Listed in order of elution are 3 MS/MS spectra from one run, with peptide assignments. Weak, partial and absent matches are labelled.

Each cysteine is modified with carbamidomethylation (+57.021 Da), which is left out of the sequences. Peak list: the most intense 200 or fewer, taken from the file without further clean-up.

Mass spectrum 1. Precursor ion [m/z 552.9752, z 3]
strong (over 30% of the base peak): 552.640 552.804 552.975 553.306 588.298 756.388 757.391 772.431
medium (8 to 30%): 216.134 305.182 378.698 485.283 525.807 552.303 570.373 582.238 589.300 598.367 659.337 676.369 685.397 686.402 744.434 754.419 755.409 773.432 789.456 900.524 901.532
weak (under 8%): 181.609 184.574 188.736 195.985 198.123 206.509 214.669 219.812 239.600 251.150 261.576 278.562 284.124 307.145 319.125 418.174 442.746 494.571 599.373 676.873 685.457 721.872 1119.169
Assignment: RLSQLSSKPAPADSAK via the M+1 peak - secure
What each peak is: [(198.123, "SK-H2O internal"), (216.134, "SK internal"), (284.124, "PAD internal"), (305.182, "y3"), (378.698, "y8²⁺"), (442.746, "y9²⁺"), (485.283, "b4"), (525.807, "b10-H2O²⁺"), (552.640, "precursor³⁺"), (552.975, "precursor³⁺ 13C"), (553.306, "precursor³⁺ 13C2"), (570.373, "a5"), (588.298, "y6"), (589.300, "y6 13C"), (598.367, "b5"), (599.373, "b5 13C"), (659.337, "y7"), (676.369, "b13²⁺"), (676.873, "b13²⁺ 13C"), (685.397, "b6"), (686.402, "b6 13C"), (744.434, "a7"), (754.419, "b7-H2O"), (755.409, "b15²⁺"), (756.388, "y8"), (757.391, "y8 13C"), (772.431, "b7"), (773.432, "b7 13C"), (900.524, "b8"), (901.532, "b8 13C")]

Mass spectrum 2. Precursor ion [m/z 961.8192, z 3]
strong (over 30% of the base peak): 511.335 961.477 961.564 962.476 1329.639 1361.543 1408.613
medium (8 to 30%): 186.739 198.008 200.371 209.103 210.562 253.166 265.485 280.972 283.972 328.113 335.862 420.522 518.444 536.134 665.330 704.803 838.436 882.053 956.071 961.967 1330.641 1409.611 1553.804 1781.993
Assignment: RQIIPDDPYDNIIPDEDPDKIVSSK via the M+1 peak - uncertain
What each peak is: [(328.113, "PDD internal"), (511.335, "b4"), (665.330, "y12²⁺"), (838.436, "b7"), (1329.639, "y12"), (1330.641, "y12 13C"), (1553.804, "b13")]

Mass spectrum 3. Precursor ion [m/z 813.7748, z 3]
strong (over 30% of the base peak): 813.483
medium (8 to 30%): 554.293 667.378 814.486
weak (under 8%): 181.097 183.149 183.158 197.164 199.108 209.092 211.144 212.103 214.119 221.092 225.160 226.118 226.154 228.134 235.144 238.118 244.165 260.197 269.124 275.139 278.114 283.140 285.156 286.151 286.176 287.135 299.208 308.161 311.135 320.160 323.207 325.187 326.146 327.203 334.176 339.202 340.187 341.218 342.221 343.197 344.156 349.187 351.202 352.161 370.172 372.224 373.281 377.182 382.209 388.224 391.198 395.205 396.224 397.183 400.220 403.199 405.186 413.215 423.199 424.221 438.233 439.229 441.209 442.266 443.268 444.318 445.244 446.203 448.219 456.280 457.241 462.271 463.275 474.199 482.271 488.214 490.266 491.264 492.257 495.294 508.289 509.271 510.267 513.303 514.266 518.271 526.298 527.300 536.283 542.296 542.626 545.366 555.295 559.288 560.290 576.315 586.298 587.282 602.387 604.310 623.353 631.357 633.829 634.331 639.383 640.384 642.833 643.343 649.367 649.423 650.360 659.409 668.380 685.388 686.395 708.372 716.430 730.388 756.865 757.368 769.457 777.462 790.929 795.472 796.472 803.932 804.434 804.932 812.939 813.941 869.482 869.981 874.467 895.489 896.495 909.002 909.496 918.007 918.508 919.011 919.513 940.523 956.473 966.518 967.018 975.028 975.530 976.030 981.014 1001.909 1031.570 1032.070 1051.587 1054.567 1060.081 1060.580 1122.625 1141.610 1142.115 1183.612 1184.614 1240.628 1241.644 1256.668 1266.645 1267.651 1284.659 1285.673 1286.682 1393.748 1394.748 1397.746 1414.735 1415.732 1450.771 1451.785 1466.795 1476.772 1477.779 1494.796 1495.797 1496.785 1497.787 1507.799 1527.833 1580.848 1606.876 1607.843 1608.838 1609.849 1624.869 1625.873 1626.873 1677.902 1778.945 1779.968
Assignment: GVYGLNPIPIEYARPQVETPPK via the M+1 peak - secure
What each peak is: [(226.154, "y2-H2O"), (244.165, "y2"), (285.156, "GLN internal"), (320.160, "b3"), (323.207, "y3-H2O"), (325.187, "LNP internal"), (334.176, "YGL internal"), (340.187, "PIE internal"), (341.218, "y3"), (342.221, "y3 13C"), (349.187, "a4"), (377.182, "b4"), (382.209, "GLNP internal"), (442.266, "y4"), (443.268, "y4 13C"), (448.219, "YGLN internal"), (462.271, "a5"), (463.275, "a5 13C"), (490.266, "b5"), (526.298, "y9²⁺"), (576.315, "a6"), (586.298, "b6-H2O"), (587.282, "b6-NH3"), (604.310, "b6"), (643.343, "y11²⁺"), (730.388, "PIEYAR internal"), (803.932, "y14-H2O²⁺"), (804.434, "y14-H2O²⁺ 13C"), (804.932, "y14-H2O²⁺ 13C2"), (869.482, "y15²⁺"), (869.981, "y15²⁺ 13C"), (895.489, "y8"), (896.495, "y8 13C"), (909.002, "y16-H2O²⁺"), (909.496, "y16-H2O²⁺ 13C"), (918.007, "y16²⁺"), (918.508, "y16²⁺ 13C"), (919.011, "y16²⁺ 13C2"), (919.513, "y16²⁺ 13C3"), (966.518, "y17-NH3²⁺"), (967.018, "y17-NH3²⁺ 13C"), (975.028, "y17²⁺"), (975.530, "y17²⁺ 13C"), (976.030, "y17²⁺ 13C2"), (1031.570, "y18²⁺"), (1032.070, "y18²⁺ 13C"), (1051.587, "y9"), (1060.081, "y19²⁺"), (1060.580, "y19²⁺ 13C"), (1122.625, "y10"), (1141.610, "y20²⁺"), (1142.115, "y20²⁺ 13C"), (1414.735, "y12"), (1415.732, "y12 13C"), (1607.843, "y14-NH3"), (1608.838, "y14-NH3 13C"), (1609.849, "y14-NH3 13C2"), (1624.869, "y14"), (1625.873, "y14 13C"), (1626.873, "y14 13C2")]

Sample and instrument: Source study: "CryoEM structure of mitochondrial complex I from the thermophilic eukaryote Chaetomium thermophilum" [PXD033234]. Sample: Thermochaetoides thermophila. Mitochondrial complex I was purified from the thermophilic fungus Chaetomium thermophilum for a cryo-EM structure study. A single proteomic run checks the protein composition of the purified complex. Sample details: material: purified mitochondrial complex I. enzyme=trypsin. Instrument: Orbitrap Fusion Lumos; fragmentation: HCD.